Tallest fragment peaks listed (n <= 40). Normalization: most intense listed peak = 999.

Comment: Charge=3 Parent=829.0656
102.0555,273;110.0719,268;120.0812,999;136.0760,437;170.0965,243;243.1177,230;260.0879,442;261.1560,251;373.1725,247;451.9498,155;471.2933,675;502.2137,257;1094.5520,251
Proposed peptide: [Carbamidomethyl]-SDIEIENGFISEPDFTYPLNK
Probability: 35%
Measured neutral mass: 2484.175 Da
Peak annotations:
102.0555,imm. E
120.0812,imm. F
136.0760,imm. Y
260.0879,b2
261.1560,y2
373.1725,b3
471.2933,y4
502.2137,b4
1094.5520,y9

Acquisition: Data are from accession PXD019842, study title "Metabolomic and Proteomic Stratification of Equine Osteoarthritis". Species of origin: Equus caballus. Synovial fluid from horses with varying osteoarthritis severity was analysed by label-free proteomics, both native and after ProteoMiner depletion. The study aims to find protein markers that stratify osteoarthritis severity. Enzyme: trypsin. These spectra were measured on Q Exactive.